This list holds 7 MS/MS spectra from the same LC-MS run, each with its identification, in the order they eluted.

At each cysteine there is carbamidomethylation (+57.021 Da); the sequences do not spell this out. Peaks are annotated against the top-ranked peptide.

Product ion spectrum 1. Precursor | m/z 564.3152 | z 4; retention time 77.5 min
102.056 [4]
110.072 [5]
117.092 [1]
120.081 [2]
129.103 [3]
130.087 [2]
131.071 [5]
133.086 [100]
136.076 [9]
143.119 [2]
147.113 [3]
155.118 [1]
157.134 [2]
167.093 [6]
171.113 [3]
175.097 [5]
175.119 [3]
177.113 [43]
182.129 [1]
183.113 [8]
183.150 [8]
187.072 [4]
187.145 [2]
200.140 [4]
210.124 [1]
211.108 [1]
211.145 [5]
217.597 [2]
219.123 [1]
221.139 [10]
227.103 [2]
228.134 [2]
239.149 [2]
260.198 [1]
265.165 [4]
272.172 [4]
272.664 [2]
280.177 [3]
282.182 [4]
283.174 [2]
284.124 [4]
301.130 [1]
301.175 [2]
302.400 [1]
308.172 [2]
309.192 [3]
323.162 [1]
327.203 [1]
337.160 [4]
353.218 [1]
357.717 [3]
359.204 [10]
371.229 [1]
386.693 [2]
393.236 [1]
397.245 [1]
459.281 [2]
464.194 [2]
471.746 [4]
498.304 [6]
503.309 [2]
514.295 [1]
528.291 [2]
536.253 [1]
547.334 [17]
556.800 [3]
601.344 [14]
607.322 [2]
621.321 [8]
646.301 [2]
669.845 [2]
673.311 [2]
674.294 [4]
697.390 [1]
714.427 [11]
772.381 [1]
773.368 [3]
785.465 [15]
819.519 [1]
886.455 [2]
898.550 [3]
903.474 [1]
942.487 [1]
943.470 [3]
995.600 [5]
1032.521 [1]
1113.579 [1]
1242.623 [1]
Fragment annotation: 175.119 = y1 +R, 272.172 = y2 +P, 359.204 = y3 +S, 601.344 = y4 +K(gg), 301.175 = y4(2+), 714.427 = y5 +L, 357.717 = y5(2+), 785.465 = y6 +A, 393.236 = y6(2+), 898.550 = y7 +L, 995.600 = y8 +P, 498.304 = y8(2+), 228.134 = b2 +QV, 903.474 = b7, 210.124 = b2-H2O, 211.108 = b2-NH3, 536.253 = b4-H2O, 673.311 = b5-H2O, 674.294 = b5-NH3, 337.160 = b5-H2O(2+), 772.381 = b6-H2O, 773.368 = b6-NH3, 386.693 = b6-H2O(2+), 886.455 = b7-NH3, 942.487 = b8-H2O, 943.470 = b8-NH3, 471.746 = b8-H2O(2+), 528.291 = b9-H2O(2+), 1113.579 = b10-NH3, 556.800 = b10-H2O(2+), 1242.623 = b11-NH3, 621.321 = b11-H2O(2+), 669.845 = b12-H2O(2+), 200.140 = a2, 282.182 = internal PLA, 284.124 = internal GEP, 464.194 = internal YYH, 102.056 = imm E, 110.072 = imm H, 136.076 = imm Y
Ranked matches:
- QVYYHVLGLGEPLALK(gg)SPR: 0.99
Mass error: +2.1 ppm

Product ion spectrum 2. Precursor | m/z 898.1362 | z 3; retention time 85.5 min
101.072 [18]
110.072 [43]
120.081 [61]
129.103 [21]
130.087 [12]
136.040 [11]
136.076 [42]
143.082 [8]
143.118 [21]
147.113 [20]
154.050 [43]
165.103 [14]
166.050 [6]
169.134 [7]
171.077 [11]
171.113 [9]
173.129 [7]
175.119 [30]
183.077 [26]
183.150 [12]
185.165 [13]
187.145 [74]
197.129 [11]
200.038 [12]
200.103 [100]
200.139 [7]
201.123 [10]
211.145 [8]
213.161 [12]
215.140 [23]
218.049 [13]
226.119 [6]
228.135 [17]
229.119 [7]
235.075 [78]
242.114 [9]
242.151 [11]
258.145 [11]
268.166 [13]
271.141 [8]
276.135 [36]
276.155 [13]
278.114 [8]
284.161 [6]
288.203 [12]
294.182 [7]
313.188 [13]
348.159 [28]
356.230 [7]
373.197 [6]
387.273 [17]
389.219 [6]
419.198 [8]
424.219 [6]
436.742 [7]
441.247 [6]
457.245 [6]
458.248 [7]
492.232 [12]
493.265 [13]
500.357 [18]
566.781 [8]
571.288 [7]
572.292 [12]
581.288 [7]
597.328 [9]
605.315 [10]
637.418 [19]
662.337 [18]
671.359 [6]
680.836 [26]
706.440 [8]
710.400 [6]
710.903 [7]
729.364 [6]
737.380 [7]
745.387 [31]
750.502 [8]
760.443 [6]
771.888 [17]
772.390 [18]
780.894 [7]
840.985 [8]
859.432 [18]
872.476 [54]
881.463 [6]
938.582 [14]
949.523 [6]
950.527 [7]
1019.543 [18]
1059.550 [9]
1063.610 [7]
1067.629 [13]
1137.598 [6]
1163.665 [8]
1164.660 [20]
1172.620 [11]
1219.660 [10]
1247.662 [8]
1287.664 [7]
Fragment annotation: 147.113 = y1 +K, 276.155 = y2 +E, 492.232 = y4 +TD, 605.315 = y5 +L, 662.337 = y6 +G, 872.476 = y8 +PL, 436.742 = y8(2+), 1019.543 = y9 +F, 1219.660 = y11 +SL, 200.103 = b2 +AQ, 313.188 = b3 +I, 441.247 = b4 +Q, 566.781 = b10(2+), 680.836 = b12(2+) +LD, 737.380 = b13(2+) +I, 780.894 = b14(2+) +S, 129.103 = y1-H2O, 130.087 = y1-NH3, 258.145 = y2-H2O, 183.077 = b2-NH3, 424.219 = b4-NH3, 771.888 = b14-H2O(2+), 268.166 = internal PLG, 457.245 = internal IQQS, 597.328 = internal PLGLTD, 101.072 = imm Q, 110.072 = imm H, 120.081 = imm F, 772.390 = b14-H2O(2+)+i
Ranked matches:
- AQIQQSTHTHLDISLFPLGLTDEK: 0.99
Mass error: -0.0 ppm

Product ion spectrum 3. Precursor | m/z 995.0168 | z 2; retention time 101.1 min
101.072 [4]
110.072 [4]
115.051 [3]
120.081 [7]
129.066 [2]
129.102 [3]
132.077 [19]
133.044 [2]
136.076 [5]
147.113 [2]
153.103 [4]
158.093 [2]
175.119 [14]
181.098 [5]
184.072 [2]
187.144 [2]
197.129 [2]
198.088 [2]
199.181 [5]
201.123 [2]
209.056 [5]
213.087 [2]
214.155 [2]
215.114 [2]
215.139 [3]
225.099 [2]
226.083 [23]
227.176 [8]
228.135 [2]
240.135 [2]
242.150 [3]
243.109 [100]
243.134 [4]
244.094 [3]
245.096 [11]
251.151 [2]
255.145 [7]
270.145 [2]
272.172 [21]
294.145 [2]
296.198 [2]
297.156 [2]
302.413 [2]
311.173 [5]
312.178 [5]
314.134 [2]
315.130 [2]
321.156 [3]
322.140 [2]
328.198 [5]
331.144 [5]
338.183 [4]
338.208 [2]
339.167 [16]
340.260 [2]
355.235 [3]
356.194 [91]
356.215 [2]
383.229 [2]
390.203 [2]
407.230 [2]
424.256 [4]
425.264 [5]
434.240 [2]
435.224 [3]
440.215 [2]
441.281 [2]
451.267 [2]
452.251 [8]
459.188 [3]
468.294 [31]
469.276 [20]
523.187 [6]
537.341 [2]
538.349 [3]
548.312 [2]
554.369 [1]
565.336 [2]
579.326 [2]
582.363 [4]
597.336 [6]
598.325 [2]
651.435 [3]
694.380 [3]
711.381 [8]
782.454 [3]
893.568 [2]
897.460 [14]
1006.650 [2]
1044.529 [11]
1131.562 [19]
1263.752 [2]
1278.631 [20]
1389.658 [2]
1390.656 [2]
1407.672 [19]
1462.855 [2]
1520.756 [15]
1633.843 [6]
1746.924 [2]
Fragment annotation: 175.119 = y1 +R, 272.172 = y2 +P, 468.294 = y4 +PV, 597.336 = y5 +E, 711.381 = y6 +N, 897.460 = y7 +W, 1044.529 = y8 +F, 1131.562 = y9 +S, 1407.672 = y11 +EF, 1520.756 = y12 +L, 1633.843 = y13 +L, 1746.924 = y14 +L, 243.109 = b2 +NQ, 356.194 = b3 +L, 469.276 = b4 +L, 582.363 = b5 +L, 158.093 = y1-NH3, 255.145 = y2-NH3, 579.326 = y5-H2O, 1389.658 = y11-H2O, 1390.656 = y11-NH3, 225.099 = b2-H2O, 226.083 = b2-NH3, 338.183 = b3-H2O, 339.167 = b3-NH3, 451.267 = b4-H2O, 452.251 = b4-NH3, 565.336 = b5-NH3, 694.380 = b6-NH3, 215.114 = a2, 328.198 = a3, 441.281 = a4, 554.369 = a5, 197.129 = internal PV, 199.181 = internal LL-CO, 214.155 = internal QL-CO, 215.139 = internal LE-CO, 227.176 = internal LL, 242.150 = internal QL, 243.134 = internal LE, 244.094 = internal NE, 340.260 = internal LLL, 355.235 = internal QLL, 390.203 = internal LEF, 440.215 = internal NEPV, 101.072 = imm Q, 120.081 = imm F
Ranked matches:
- NQLLLEFSFWNEPVPR: 0.99
Mass error: +1.7 ppm

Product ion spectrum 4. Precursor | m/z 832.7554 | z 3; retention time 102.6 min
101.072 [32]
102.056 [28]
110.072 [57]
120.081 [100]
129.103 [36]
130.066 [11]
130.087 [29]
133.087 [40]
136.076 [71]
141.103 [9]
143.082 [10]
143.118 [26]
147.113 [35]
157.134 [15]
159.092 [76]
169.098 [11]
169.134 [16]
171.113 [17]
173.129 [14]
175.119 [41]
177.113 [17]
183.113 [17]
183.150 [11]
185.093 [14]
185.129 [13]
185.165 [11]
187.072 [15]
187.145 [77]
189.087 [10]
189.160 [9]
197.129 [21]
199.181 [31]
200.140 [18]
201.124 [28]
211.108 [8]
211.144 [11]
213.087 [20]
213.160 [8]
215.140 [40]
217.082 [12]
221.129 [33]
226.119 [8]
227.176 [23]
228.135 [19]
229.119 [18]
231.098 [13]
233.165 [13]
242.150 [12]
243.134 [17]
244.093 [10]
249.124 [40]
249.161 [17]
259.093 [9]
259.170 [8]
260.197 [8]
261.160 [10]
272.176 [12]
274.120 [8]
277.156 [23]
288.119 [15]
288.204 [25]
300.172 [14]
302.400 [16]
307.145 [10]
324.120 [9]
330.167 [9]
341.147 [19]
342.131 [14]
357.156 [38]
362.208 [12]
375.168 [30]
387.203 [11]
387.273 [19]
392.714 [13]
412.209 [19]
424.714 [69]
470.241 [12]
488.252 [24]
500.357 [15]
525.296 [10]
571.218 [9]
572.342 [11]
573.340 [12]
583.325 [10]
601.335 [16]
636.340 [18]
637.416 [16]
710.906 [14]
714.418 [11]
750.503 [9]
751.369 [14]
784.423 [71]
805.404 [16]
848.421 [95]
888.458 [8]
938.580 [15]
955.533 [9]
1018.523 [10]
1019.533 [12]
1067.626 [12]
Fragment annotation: 147.113 = y1 +K, 260.197 = y2 +L, 636.340 = y5 +QM(ox)T, 751.369 = y6 +D, 848.421 = y7 +P, 424.714 = y7(2+), 1018.523 = y9 +GI, 189.087 = b2 +TS, 375.168 = b3 +W, 488.252 = b4 +L, 601.335 = b5 +I, 714.418 = b6 +L, 129.103 = y1-H2O, 130.087 = y1-NH3, 572.342 = y5-CH4SO, 784.423 = y7-CH4SO, 392.714 = y7-CH4SO(2+), 357.156 = b3-H2O, 470.241 = b4-H2O, 583.325 = b5-H2O, 573.340 = a5, 288.119 = internal TEG, 341.147 = internal PDQ, 387.203 = internal SWL, 101.072 = imm Q, 102.056 = imm E, 136.076 = imm Y, 159.092 = imm W, 1019.533 = y9+i
Ranked matches:
- TSWLILYLEETEGIPDQM(ox)TLK: 0.99
Mass error: -2.5 ppm

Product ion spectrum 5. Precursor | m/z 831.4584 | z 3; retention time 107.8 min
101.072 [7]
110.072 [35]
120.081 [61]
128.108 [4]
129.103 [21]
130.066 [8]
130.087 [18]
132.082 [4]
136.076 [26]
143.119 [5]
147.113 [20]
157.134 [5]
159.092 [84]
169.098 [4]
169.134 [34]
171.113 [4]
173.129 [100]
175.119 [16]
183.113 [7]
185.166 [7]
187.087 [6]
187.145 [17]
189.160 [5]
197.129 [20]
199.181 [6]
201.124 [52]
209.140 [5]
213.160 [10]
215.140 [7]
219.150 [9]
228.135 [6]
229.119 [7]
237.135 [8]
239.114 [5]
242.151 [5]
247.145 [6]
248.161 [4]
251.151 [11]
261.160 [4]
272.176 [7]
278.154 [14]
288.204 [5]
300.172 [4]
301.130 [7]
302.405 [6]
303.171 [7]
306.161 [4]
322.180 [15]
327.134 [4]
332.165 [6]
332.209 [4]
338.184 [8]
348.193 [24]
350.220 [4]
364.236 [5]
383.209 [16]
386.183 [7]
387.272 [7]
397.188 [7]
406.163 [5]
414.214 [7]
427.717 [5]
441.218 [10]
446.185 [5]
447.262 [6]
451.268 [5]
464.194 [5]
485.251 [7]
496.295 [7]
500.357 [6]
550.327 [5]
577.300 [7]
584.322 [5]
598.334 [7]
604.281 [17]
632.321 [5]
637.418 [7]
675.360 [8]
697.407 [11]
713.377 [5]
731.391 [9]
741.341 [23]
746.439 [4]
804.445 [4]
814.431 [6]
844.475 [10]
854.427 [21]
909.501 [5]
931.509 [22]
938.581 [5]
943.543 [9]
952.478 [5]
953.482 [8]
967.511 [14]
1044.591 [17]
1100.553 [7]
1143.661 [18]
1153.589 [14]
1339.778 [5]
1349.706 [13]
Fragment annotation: 147.113 = y1 +K, 278.154 = y2 +M, 441.218 = y3 +Y, 604.281 = y4 +Y, 741.341 = y5 +H, 854.427 = y6 +I, 427.717 = y6(2+), 967.511 = y7 +I, 1153.589 = y8 +W, 577.300 = y8(2+), 1349.706 = y10 +PV, 675.360 = y10(2+), 201.124 = b2 +SI, 348.193 = b3 +F, 447.262 = b4 +V, 931.509 = b8, 1044.591 = b9 +L, 1143.661 = b10 +V, 1339.778 = b12 +PV, 129.103 = y1-H2O, 130.087 = y1-NH3, 183.113 = b2-H2O, 814.431 = b7-H2O, 173.129 = a2, 169.134 = internal VP-CO, 185.166 = internal VL-CO, 197.129 = internal VP, 209.140 = internal HV-CO, 213.160 = internal VL, 219.150 = internal FV-CO, 237.135 = internal HV, 239.114 = internal TH, 247.145 = internal FV, 251.151 = internal IH, 261.160 = internal IF, 272.176 = internal WI-CO, 300.172 = internal WI, 301.130 = internal HY, 327.134 = internal YY, 338.184 = internal THV, 350.220 = internal HVL, 364.236 = internal IIH, 383.209 = internal PVW, 386.183 = internal FTH, 414.214 = internal IHY, 451.268 = internal THVL, 464.194 = internal HYY, 485.251 = internal VFTH, 496.295 = internal PVWI, 746.439 = internal PVWIIH, 110.072 = imm H, 120.081 = imm F, 136.076 = imm Y, 159.092 = imm W
Ranked matches:
- SIFVFTHVLVPVWIIHYYMK: 0.99
Mass error: +1.7 ppm

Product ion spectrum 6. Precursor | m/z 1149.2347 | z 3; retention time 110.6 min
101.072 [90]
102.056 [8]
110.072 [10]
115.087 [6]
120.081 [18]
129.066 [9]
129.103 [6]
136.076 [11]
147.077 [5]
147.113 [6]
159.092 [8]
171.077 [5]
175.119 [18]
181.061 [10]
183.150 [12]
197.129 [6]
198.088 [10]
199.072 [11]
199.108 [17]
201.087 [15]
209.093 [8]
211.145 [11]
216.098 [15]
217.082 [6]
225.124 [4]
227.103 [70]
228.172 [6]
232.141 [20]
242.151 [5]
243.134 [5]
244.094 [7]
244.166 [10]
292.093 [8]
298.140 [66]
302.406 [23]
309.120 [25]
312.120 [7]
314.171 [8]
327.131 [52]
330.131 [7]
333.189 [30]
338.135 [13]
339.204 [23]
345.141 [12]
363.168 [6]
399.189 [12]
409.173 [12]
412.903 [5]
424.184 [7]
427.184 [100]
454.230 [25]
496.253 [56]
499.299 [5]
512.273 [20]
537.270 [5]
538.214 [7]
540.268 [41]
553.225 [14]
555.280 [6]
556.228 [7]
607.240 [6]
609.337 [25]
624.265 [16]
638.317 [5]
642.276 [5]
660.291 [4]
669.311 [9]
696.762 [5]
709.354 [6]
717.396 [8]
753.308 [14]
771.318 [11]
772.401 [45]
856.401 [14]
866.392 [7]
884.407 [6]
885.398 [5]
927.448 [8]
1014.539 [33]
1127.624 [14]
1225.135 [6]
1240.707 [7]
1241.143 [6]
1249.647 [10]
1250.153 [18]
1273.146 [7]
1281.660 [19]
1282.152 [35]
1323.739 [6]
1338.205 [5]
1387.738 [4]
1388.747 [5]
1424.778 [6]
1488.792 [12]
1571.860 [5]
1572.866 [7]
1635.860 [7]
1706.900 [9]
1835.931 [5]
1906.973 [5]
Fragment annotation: 175.119 = y1 +R, 232.141 = y2 +G, 333.189 = y3 +T, 496.253 = y4 +Y, 609.337 = y5 +I, 772.401 = y6 +Y, 1014.539 = y7 +K(gg), 1127.624 = y8 +L, 1240.707 = y9 +L, 1387.738 = y10 +M(ox), 1488.792 = y11 +T, 1635.860 = y12 +F, 1706.900 = y13 +A, 1835.931 = y14 +E, 1906.973 = y15 +A, 1281.660 = y21(2+), 1338.205 = y22(2+) +I, 217.082 = b2 +ES, 345.141 = b3 +Q, 642.276 = b6 +PEA, 771.318 = b7 +E, 884.407 = b8 +I, 1323.739 = y10-CH4SO, 1571.860 = y12-CH4SO, 1249.647 = y21-CH4SO(2+), 1273.146 = y21-NH3(2+), 199.072 = b2-H2O, 327.131 = b3-H2O, 424.184 = b4-H2O, 553.225 = b5-H2O, 624.265 = b6-H2O, 753.308 = b7-H2O, 866.392 = b8-H2O, 102.056 = a1, 856.401 = a8, 298.140 = internal PEA, 312.120 = internal EAE-H2O, 314.171 = internal AEI, 330.131 = internal EAE, 339.204 = internal PLQ, 427.184 = internal PEAE, 454.230 = internal PLQD, 540.268 = internal PEAEI, 555.280 = internal PLQDT, 101.072 = imm Q, 120.081 = imm F, 136.076 = imm Y, 1250.153 = y21-CH4SO(2+)+i, 1282.152 = y21(2+)+i, 1388.747 = y10+i, 1572.866 = y12-CH4SO+i
Ranked matches:
- ESQPEAEIPLQDTTAEAFTM(ox)LLK(gg)YIYTGR: 0.99
Mass error: +1.8 ppm

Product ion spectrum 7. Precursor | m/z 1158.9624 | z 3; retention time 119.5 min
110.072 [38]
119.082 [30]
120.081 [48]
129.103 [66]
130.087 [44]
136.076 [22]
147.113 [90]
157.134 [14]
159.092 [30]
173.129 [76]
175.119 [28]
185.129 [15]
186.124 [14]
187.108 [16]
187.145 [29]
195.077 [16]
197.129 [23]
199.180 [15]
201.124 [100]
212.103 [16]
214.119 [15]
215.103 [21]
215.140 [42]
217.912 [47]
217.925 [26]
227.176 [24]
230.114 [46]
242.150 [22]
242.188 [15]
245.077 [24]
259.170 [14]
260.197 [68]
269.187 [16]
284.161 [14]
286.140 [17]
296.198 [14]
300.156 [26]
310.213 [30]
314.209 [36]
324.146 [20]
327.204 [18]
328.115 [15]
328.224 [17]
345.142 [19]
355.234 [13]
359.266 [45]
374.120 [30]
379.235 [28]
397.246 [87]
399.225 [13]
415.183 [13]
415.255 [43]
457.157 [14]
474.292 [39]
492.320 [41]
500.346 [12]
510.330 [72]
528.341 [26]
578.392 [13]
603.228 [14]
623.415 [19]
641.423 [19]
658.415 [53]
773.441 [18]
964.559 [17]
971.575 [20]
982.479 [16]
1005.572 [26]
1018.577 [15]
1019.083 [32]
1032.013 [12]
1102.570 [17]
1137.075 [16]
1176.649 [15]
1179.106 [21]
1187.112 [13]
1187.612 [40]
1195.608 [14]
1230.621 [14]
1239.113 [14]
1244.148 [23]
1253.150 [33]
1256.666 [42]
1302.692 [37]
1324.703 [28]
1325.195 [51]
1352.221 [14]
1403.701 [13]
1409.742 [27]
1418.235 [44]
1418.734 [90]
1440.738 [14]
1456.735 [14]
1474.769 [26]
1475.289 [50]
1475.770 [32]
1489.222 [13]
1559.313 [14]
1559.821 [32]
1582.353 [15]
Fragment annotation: 147.113 = y1 +K, 260.197 = y2 +L, 359.266 = y3 +V, 474.292 = y4 +D, 658.415 = y6 +AI, 773.441 = y7 +D, 971.575 = y9 +VV, 1018.577 = y18(2+), 201.124 = b2 +SL, 314.209 = b3 +L, 415.255 = b4 +T, 528.341 = b5 +L, 641.423 = b6 +L, 964.559 = b8 +WH, 1324.703 = b11 +CSL, 129.103 = y1-H2O, 130.087 = y1-NH3, 242.188 = y2-H2O, 296.198 = b3-H2O, 397.246 = b4-H2O, 510.330 = b5-H2O, 623.415 = b6-H2O, 1137.075 = b19-NH3(2+), 1187.112 = b20-H2O(2+), 1244.148 = b21-NH3(2+), 173.129 = a2, 500.346 = a5, 286.140 = internal VDA, 300.156 = internal LDA, 310.213 = internal LLT-H2O, 328.224 = internal LLT, 399.225 = internal VDAI, 415.183 = internal DAID, 110.072 = imm H, 120.081 = imm F, 159.092 = imm W, 1019.083 = y18(2+)+i
Ranked matches:
- SLLTLLWHCSLDALREFFSTIVVDAIDVLK: 0.99
Mass error: +0.6 ppm

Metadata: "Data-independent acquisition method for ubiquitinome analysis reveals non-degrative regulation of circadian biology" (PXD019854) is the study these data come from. The sample under study is from Homo sapiens. Experimental condition: strain: U2OS; material: cells; treatment: MG132 (proteasome inhibitor); dose: 10 µM; time: 4 h; medium: DMEM with 10% fetal bovine serum; extract: diGly (K-ε-GG) antibody enrichment; fraction: pool P2. The digestion used trypsin. Mass spectrometer: Q Exactive. Fragmentation method: HCD.